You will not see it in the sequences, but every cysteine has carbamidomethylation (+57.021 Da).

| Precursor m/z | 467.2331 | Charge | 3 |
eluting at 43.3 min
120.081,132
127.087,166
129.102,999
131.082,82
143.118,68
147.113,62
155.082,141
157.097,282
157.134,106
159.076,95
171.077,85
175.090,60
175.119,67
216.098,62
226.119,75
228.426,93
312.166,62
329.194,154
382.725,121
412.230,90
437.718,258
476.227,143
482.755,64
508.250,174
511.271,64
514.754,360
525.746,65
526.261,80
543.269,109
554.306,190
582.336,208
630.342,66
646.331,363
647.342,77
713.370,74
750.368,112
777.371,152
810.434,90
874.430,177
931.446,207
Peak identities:
175.119  y1
329.194  y3
476.227  y4
646.331  y6
777.371  y7
874.430  y8
437.718  y8(2+)
931.446  y9
514.754  y10(2+)
543.269  y11(2+)
157.097  b2
526.261  b7
312.166  y3-17
412.230  y4-64
582.336  y6-64
810.434  y8-64
482.755  y10-64(2+)
226.119  b3-18
508.250  b7-18
129.102  a2
127.087  int(GP-28)
131.082  int(SA-28)
155.082  int(GP)
159.076  int(SA)
216.098  int(SAG)
ID: GVSAGPGPMGLM[Oxidation]GPR (firm, 99%)
Mods: oxidation on M12
Calculated monoisotopic mass: 1398.6748 Da
Precursor error: +1.9 ppm
Protein: Collagen alpha-2(I) chain (Col1a2, P02466)
Protein's organism: Rattus norvegicus
Observed mass: 1398.677 Da
Stretches of unproven order: G1-V2, S3-A4, G10-L11, G13-P14

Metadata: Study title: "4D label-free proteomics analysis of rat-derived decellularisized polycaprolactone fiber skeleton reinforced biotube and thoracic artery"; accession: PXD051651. Source species: Rattus norvegicus. Cleavage enzyme: trypsin. Instrument and fragmentation method: Orbitrap Fusion, HCD.